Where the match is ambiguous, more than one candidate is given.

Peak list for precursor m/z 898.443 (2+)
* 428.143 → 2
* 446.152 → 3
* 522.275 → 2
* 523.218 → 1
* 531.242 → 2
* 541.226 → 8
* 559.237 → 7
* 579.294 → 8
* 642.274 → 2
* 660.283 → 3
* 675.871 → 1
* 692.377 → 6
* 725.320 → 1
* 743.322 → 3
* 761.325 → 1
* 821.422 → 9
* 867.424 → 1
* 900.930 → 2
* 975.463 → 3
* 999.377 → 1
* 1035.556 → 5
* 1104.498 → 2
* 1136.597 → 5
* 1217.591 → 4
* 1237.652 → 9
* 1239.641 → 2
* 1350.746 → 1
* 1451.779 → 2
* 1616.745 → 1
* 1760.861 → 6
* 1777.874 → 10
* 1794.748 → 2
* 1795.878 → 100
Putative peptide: DGDGTITTK[hydroxyisobutyryl]ELGTVM[Oxidation]R [0.90]
Calculated mass: 1794.8669 Da
Explained intensity: 87%
Backbone bonds with an ion: 9 of 15
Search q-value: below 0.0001
Matched peaks: b5-H2O+ 428.143; b5+ 446.152; y4+ 522.275; a6+ 531.242; b6-H2O+ 541.226; b6+ 559.237; y5+ 579.294; b7-H2O+ 642.274; b7+ 660.283; y11++ 675.871; y6+ 692.377; b8-H2O+ 743.322; b8+ 761.325; y7+ 821.422; b9+ 975.463; y8+ 1035.556; b10+ 1104.498; y9+ 1136.597; b11+ 1217.591; y10+ 1237.652; y11+ 1350.746; y12+ 1451.779; prec+ 1795.878

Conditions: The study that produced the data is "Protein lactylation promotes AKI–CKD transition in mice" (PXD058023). The sample under study is from Mus musculus. Sample conditions: material: kidney. The protease here was trypsin. Which instrument? timsTOF Pro. Fragment peaks have been charge-reduced to 1+ wherever their charge could be determined.